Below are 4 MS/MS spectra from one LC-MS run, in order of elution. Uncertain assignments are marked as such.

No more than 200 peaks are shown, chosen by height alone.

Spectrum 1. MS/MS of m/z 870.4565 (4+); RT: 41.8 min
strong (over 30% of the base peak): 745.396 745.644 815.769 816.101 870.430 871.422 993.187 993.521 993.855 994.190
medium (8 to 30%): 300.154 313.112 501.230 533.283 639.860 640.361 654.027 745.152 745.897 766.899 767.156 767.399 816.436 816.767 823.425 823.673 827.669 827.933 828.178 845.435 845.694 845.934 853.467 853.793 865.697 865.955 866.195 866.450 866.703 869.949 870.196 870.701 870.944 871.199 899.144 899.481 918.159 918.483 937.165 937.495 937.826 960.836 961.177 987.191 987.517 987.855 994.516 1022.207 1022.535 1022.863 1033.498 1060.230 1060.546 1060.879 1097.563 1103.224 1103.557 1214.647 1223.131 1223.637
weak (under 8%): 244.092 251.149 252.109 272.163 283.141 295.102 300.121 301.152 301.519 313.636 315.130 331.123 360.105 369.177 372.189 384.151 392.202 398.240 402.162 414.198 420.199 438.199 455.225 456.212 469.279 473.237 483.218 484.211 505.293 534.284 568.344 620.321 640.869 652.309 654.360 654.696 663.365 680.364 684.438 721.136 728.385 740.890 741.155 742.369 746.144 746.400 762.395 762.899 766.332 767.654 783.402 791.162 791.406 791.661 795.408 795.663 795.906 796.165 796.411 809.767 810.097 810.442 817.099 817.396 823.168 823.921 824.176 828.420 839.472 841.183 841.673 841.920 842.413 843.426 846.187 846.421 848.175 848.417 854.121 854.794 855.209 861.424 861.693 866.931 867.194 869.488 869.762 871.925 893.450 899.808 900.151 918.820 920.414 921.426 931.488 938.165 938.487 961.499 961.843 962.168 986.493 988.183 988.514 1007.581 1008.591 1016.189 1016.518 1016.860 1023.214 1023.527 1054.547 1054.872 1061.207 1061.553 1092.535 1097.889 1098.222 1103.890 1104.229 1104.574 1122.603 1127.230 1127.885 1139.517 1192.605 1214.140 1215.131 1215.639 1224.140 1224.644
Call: VAENSPAGGHLPTGTEQGKRPDRDTLLTYLQR as its M+1 isotope [90%]
Explained intensity: 47%
Bond coverage: 17 of 31
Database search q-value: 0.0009
Precursor neutral mass: 3477.797 Da (M+1 peak)
Fragment ions:
680.364 y5
1007.581 y8
1122.603 y9
639.860 y10^2
654.027 y16^3
783.402 y20^3
1223.131 y21^2
815.769 y21^3
853.467 y22^3
899.144 y23^3
918.159 y24^3
937.165 y25^3
960.836 y26^3
993.187 y27^3
1022.207 y28^3
1060.230 y29^3
795.408 y29^4
1103.224 y30^3
827.669 y30^4
845.435 y31^4
300.154 b3
414.198 b4
501.230 b5
920.414 b10
1033.498 b11
1214.140 y21-H2O^2
1214.647 y21-NH3^2
483.218 b5-H2O
484.211 b5-NH3
766.332 b9-NH3
272.163 a3
473.237 a5
865.697 precursor-H2O^4
865.955 precursor-NH3^4
870.196 precursor^4
252.109 int(GGH)
283.141 int(PAGG)
313.112 int(ENS-H2O)
315.130 int(AEN)
331.123 int(ENS)
402.162 int(AENS)
420.199 int(PAGGH)
533.283 int(PAGGHL)
534.284 int(PAGGHL)+i
640.361 y10^2+i
654.360 y16^3+i
654.696 y16^3+2i
795.663 y29^4+i
816.101 y21^3+i
816.436 y21^3+2i
816.767 y21^3+3i
899.481 y23^3+i
899.808 y23^3+2i
900.151 y23^3+3i
921.426 b10+i
937.495 y25^3+i
937.826 y25^3+2i
938.165 y25^3+3i
961.177 y26^3+i
993.521 y27^3+i
993.855 y27^3+2i
994.190 y27^3+3i
1008.591 y8+i
1022.535 y28^3+i
1022.863 y28^3+2i
1103.557 y30^3+i
1103.890 y30^3+2i
1104.229 y30^3+3i
1223.637 y21^2+i
1224.140 y21^2+2i
1224.644 y21^2+3i

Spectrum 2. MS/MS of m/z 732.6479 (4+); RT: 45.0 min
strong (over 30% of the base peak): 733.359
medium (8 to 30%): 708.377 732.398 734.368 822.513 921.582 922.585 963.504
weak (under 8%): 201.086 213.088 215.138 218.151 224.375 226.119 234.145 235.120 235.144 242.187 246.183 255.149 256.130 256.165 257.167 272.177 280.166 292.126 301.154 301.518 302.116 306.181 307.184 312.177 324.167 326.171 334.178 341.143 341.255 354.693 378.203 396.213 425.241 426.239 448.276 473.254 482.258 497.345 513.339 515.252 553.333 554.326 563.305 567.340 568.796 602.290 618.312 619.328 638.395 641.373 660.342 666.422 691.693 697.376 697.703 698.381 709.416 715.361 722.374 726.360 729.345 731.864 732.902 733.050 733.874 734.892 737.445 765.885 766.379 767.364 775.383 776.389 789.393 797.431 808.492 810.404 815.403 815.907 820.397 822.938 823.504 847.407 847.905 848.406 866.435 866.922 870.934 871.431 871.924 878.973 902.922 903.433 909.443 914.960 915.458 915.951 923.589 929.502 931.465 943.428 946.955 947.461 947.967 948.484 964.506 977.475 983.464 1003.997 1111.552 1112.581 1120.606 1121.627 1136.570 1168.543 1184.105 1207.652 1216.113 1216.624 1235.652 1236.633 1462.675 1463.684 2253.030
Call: IAALKPDLVIAQYSGM(ox)KKEQYDTLSK as its M+1 isotope [99%]
Explained intensity: 28%
Bond coverage: 15 of 25
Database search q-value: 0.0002
Precursor neutral mass: 2926.562 Da (M+1 peak)
Fragment ions:
234.145 y2
448.276 y4
563.305 y5
726.360 y6
983.464 y8
1111.552 y9
722.374 y12^2
765.885 y13^2
847.407 y14^2
946.955 y16^2
256.165 b3
497.345 b5
709.416 b7
822.513 b8
921.582 b9
733.874 y13-CH4SO^2
902.922 y15-NH3^2
914.960 y16-CH4SO^2
732.398 precursor^4
326.171 int(PDL)
425.241 int(PDLV)
257.167 b3+i
766.379 y13^2+i
847.905 y14^2+i
848.406 y14^2+2i
915.458 y16-CH4SO^2+i
922.585 b9+i
923.589 b9+2i
947.461 y16^2+i
947.967 y16^2+2i

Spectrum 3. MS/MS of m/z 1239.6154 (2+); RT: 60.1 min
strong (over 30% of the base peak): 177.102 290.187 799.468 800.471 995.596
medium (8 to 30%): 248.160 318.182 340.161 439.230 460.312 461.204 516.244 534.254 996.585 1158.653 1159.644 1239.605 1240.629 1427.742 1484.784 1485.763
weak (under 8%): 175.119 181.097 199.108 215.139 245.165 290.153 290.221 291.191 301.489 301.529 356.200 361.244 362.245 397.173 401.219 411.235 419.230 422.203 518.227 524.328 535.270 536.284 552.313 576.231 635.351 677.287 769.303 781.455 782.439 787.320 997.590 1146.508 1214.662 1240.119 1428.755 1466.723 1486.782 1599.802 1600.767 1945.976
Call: (cam)-FLTDPTFDGPGDYPVPGGQVLTK [75%]
Precursor neutral mass: 2477.216 Da
Fragment ions:
248.160 y2
361.244 y3
460.312 y4
799.468 y8
995.596 y10
1158.653 y11
1427.742 y14
1484.784 y15
1599.802 y16
318.182 b2
419.230 b3
534.254 b4
781.455 y8-H2O
782.439 y8-NH3
401.219 b3-H2O
516.244 b4-H2O
177.102 a1
290.187 a2
181.097 int(PT-H2O)
199.108 int(PT)
215.139 int(LT)
340.161 int(PGGQ)
439.230 int(PGGQV)
461.204 int(DPTF)
518.227 int(PTFDG)
536.284 int(PVPGGQ)
552.313 int(PGGQVL)
291.191 a2+i
362.245 y3+i
800.471 y8+i
1428.755 y14+i

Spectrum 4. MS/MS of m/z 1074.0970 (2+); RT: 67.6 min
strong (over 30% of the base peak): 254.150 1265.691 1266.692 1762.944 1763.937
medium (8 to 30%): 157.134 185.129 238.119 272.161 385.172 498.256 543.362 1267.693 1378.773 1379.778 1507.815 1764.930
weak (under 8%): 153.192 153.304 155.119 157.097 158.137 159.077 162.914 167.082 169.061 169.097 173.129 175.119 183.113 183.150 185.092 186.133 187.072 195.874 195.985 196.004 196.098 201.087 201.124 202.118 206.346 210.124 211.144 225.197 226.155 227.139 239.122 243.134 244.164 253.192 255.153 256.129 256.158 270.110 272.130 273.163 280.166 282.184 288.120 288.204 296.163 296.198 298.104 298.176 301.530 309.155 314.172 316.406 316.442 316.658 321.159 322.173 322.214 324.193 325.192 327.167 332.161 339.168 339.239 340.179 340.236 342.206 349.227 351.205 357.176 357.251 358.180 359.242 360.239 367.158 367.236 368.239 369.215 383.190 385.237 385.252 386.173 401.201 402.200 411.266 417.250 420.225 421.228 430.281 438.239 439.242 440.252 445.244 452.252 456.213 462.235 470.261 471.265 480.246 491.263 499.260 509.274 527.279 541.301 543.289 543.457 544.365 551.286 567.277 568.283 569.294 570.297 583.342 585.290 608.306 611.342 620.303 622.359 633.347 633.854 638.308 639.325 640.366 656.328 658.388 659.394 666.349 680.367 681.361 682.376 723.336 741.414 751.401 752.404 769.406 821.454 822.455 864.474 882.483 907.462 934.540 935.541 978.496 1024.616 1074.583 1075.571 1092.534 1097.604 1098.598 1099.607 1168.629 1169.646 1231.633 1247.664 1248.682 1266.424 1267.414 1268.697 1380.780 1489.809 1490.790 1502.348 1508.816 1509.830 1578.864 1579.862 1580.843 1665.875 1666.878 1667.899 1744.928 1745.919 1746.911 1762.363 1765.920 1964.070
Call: unknown
Precursor neutral mass: 2146.179 Da

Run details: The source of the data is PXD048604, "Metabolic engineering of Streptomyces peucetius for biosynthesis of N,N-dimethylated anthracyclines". The biological source of the sample is Streptomyces peucetius subsp. caesius. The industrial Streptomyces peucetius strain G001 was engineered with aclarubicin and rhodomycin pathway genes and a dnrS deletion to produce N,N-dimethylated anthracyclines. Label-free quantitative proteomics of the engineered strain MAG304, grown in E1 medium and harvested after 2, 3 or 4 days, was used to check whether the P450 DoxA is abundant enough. Digestion of the proteins employed trypsin. Spectra were recorded on Q Exactive HF using HCD fragmentation.